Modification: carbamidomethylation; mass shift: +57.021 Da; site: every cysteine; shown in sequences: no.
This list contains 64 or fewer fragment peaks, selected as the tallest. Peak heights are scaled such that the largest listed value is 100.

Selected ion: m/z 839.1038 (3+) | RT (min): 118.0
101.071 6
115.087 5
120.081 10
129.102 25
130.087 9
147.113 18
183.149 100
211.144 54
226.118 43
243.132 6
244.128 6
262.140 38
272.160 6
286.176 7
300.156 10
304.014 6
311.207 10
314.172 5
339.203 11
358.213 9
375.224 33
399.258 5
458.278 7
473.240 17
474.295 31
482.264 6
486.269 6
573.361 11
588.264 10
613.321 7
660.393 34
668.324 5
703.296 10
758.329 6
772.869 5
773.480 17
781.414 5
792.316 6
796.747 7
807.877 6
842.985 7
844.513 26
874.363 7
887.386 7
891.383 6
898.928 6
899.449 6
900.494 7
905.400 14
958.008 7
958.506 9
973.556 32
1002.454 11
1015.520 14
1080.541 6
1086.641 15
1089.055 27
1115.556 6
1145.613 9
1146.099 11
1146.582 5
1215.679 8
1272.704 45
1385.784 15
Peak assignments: 147.113 y1+ +K, 262.140 y2+ +D, 375.224 y3+ +I, 474.295 y4+ +V, 573.361 y5+ +V, 660.393 y6+ +S, 773.480 y7+ +L, 844.513 y8+ +A, 973.556 y9+ +E, 1086.641 y10+ +I, 1215.679 y11+ +E, 1272.704 y12+ +G, 1385.784 y13+ +I, 842.985 y16++ +GNK, 900.494 y17++ +D, 958.008 y18++ +D, 1015.520 y19++ +D, 1089.055 y20++ +F, 226.118 b3+ +GAP, 339.203 b4+ +L, 486.269 b5+ +F, 129.102 y1-H2O+, 130.087 y1-NH3+, 244.128 y2-H2O+, 1080.541 y20-NH3++, 101.071 a2+, 311.207 a4+, 458.278 a5+, 183.149 internal PL-CO, 211.144 internal PL, 243.132 internal EI, 272.160 internal ALS, 286.176 internal SVV, 300.156 internal IGE, 314.172 internal IEA, 358.213 internal PLF, 399.258 internal LSVV, 473.240 internal PLFD, 588.264 internal PLFDD, 703.296 internal PLFDDD, 120.081 imm F, 958.506 y18++ M+1
Proposed peptide: GAPLFDDDGNKIGEIEALSVVIDK (99%)
Precursor mass error: +1.7 ppm
Cleavages seen: 19 of 23
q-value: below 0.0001
Source protein: Cobalt-zinc-cadmium resistance protein (czcB, A0AAI8QG27)
Protein positions: 236-259
Residues the ladder does not order: G1-P3, G9-K11

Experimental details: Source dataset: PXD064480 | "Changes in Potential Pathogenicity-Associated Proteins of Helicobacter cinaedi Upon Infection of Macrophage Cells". Origin (species): Helicobacter cinaedi CCUG 18818 = ATCC BAA-847. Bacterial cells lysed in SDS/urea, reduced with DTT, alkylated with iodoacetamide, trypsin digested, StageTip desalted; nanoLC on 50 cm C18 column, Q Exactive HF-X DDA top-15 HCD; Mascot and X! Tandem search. Proteolysis: trypsin.